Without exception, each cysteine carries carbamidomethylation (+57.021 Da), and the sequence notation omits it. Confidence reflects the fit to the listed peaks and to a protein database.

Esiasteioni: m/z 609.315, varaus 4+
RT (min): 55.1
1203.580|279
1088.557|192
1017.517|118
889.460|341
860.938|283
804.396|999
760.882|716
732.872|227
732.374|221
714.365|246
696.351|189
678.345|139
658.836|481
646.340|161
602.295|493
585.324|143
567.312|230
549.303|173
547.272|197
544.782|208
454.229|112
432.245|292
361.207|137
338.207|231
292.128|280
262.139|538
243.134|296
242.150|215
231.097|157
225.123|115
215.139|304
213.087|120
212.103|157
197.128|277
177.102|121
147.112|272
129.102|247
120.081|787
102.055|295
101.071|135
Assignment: ELLQTELSGFLDAQKDVDAVDK [0.99]
PTMs: none | Theoretical neutral mass: 2433.2275 Da | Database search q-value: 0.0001 | Protein: Protein S100-A1 (S100A1, P23297) | Protein's organism: Homo sapiens | Observed mass: 2433.231 Da
Peak annotations: y1 = 147.112; y2 = 262.139; y3 = 361.207; y4 = 432.245; y5 = 547.272; y6 = 646.340; y8 = 889.460; y9 = 1017.517; y10 = 1088.557; y10^2 = 544.782; y11 = 1203.580; y11^2 = 602.295; y12^2 = 658.836; y13^2 = 732.374; y14^2 = 760.882; y15^2 = 804.396; y16^2 = 860.938; b2 = 243.134; b5 = 585.324; b6 = 714.365; y1-H2O = 129.102; b2-H2O = 225.123; b3-H2O = 338.207; b5-H2O = 567.312; b6-H2O = 696.351; a1 = 102.055; a2 = 215.139; int. TE-H2O = 213.087; int. TE = 231.097; int. LQ = 242.150; int. SGF = 292.128; immonium Q = 101.071; immonium F = 120.081; y13^2 13C = 732.872

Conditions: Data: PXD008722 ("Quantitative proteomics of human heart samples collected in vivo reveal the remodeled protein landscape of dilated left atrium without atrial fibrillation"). Sample organism: Homo sapiens. The sample: material: right atrium biopsy; clinical group: mitral valve regurgitation; fraction: 12. Digestion was done with trypsin. The instrument in this experiment was Q Exactive; ions were fragmented by HCD.